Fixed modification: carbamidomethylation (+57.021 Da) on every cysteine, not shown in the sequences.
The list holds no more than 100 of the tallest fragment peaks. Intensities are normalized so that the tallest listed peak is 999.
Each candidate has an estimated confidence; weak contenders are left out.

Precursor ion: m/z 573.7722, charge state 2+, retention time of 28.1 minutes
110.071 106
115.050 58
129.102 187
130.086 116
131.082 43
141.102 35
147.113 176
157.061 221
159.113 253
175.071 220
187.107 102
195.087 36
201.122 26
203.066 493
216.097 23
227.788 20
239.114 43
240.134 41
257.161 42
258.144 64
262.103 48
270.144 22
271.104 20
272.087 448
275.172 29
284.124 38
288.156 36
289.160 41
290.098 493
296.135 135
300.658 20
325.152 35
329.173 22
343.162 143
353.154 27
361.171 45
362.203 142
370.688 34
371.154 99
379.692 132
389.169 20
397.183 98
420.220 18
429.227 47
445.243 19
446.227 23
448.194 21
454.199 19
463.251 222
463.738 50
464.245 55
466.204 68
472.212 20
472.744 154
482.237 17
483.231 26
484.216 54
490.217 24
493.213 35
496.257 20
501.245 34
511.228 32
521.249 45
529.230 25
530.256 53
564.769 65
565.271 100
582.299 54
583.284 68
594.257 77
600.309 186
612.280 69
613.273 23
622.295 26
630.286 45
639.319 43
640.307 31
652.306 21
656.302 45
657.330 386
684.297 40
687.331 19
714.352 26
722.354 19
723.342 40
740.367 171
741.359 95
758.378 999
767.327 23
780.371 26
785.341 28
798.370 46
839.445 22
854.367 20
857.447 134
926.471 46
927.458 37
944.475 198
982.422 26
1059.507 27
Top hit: SDSVTGHTSQK (confident, 99%)
Modified residues: none; Molecular formula: C45H75N15O20; Monoisotopic mass: 1145.5313 Da; Mass error: -1.2 ppm; Explained intensity: 81%; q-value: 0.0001; Taxon: Mus musculus
What each peak is:
y7+: 758.378
b2+: 203.066
b3+: 290.098
b3-H2O+: 272.087
y6+: 657.330
internal SV-CO: 159.113
y4+: 463.251
a2+: 175.071
y9+: 944.475
y1-H2O+: 129.102
y5+: 600.309
y1+: 147.113
y7-H2O+: 740.367
y9++: 472.744
y3+: 362.203
internal TGH: 296.135
y8+: 857.447
y7++: 379.692
y1-NH3+: 130.086
Imm-H: 110.071
internal SV: 187.107
b4-H2O+: 371.154
internal TGHT: 397.183
y7-NH3+: 741.359
y5-NH3+: 583.284
p-H2O++: 564.769
y2-NH3+: 258.144
y5-H2O+: 582.299
y10++: 530.256
y9-H2O++: 463.738
a3+: 262.103
y8++: 429.227
y9-H2O+: 926.471
a7+: 656.302
y10-H2O++: 521.249
a4+: 361.171
internal HT: 239.114
y6-H2O+: 639.319
y2-H2O+: 257.161
b7+: 684.297
y9-NH3+: 927.458
internal GH: 195.087
internal SVT: 288.156
y7-H2O++: 370.688
y6-NH3+: 640.307
y2+: 275.172
b8+: 785.341
y10+: 1059.507
b10-H2O+: 982.422
internal VT: 201.122
b6-H2O+: 529.230
b5+: 490.217
internal SQ: 216.097
y4-NH3+: 446.227
b8-H2O+: 767.327
internal SVT-H2O: 270.144
y6++: 329.173
y5++: 300.658
b4+: 389.169
b9-H2O+: 854.367
y4-H2O+: 445.243
y8-H2O++: 420.220

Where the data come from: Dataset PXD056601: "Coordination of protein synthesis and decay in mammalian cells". This one is from Mus musculus. Digestion was done with trypsin. Acquisition: HCD on Orbitrap Exploris 480.